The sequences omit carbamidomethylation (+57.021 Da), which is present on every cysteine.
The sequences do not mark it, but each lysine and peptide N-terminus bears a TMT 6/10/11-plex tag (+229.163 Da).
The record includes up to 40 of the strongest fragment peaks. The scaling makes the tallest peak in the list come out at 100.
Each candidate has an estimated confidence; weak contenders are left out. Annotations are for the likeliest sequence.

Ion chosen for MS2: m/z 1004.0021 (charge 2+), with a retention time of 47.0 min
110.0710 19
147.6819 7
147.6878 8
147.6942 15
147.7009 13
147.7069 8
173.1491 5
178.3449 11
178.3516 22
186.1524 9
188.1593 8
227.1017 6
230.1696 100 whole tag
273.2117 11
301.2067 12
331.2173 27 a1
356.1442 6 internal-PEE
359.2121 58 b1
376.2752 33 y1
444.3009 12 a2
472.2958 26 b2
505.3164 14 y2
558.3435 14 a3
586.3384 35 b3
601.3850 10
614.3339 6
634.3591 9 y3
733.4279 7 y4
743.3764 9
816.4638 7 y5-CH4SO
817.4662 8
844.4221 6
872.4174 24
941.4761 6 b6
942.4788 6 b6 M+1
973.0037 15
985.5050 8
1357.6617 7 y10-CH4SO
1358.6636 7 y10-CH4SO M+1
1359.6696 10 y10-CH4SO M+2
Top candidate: ELNPEEGEM(+15.99)VEEK, probability 0.99
Theoretical neutral mass: 2005.9920 Da
Precursor error: -1.2 ppm
Share of listed intensity explained: 61%
Cleavages seen: 8 of 12
Protein match: Microtubule-actin cross-linking factor 1, isoforms 6/7 (MACF1, O94854)
Position in protein: 1976-1988
Precursor neutral mass: 2005.990 Da
Order not fixed by the main ion series: P4-E6, G7-M9

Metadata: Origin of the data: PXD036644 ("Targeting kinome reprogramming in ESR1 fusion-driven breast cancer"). Species in the dataset: Homo sapiens and Mus musculus. Conditions of this sample: material: patient-derived xenograft tumor; clinical group: ER-positive breast cancer; fraction: 04. The proteins underwent trypsin digestion. Acquisition details: instrument LTQ Orbitrap, fragmentation HCD.